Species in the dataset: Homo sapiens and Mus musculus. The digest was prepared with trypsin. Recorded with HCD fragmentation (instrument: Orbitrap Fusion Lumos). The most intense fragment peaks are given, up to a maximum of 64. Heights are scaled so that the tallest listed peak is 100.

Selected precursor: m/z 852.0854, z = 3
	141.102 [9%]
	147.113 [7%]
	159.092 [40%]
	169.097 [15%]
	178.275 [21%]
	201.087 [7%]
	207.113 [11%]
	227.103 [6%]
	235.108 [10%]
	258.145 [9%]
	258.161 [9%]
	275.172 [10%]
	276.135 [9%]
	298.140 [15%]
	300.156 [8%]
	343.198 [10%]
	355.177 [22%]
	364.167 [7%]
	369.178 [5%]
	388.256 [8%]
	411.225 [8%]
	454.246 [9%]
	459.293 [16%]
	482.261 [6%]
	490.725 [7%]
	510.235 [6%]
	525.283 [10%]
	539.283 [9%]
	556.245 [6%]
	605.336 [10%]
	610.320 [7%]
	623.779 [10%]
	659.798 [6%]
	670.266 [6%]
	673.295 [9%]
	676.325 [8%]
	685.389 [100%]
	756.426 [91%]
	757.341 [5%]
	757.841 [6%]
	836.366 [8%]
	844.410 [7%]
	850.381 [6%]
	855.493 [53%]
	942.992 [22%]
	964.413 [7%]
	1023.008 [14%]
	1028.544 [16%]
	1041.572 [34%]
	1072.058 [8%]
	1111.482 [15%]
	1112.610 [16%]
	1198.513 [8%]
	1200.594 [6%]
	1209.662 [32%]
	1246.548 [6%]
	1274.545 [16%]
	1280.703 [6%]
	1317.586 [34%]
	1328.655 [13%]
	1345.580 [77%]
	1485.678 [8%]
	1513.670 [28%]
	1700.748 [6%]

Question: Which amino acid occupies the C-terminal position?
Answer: Lysine, i.e. K.

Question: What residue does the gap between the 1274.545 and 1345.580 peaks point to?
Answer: Difference 71.035, in line with alanine (A) (residue mass 71.037).

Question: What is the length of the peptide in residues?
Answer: It contains 22 residues.

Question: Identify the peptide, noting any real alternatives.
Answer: FSFQC[Carbamidomethyl]PGRMYAPAWVAPEALQK [99%]

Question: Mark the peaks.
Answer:
ion	m/z
int AP-CO	141.102
y(1)	147.113
imm W	159.092
int AP	169.097
int EA	201.087
a(2)	207.113
int PE	227.103
b(2)	235.108
y(2)-NH3	258.145
y(2)	275.172
int FQ	276.135
int APE	298.140
y(6)++	343.198
int PAW	355.177
b(3)-H2O	364.167
int APEA	369.178
y(3)	388.256
int PEAL	411.225
int PAWV	454.246
y(4)	459.293
b(8)++	490.725
b(4)	510.235
int PAWVA	525.283
int PEALQ	539.283
b(9)++	556.245
y(11)++	605.336
b(5)	670.266
b(11)++	673.295
int PGRMYA	676.325
y(6)	685.389
y(7)	756.426
b(13)++	757.341
b(13)++ isotope	757.841
b(14)++	850.381
y(8)	855.493
y(17)++	942.992
y(18)++	1023.008
y(9)	1041.572
b(9)	1111.482
y(10)	1112.610
y(11)	1209.662
a(10)	1246.548
b(10)	1274.545
y(12)	1280.703
a(11)	1317.586
b(11)	1345.580
a(13)	1485.678
b(13)	1513.670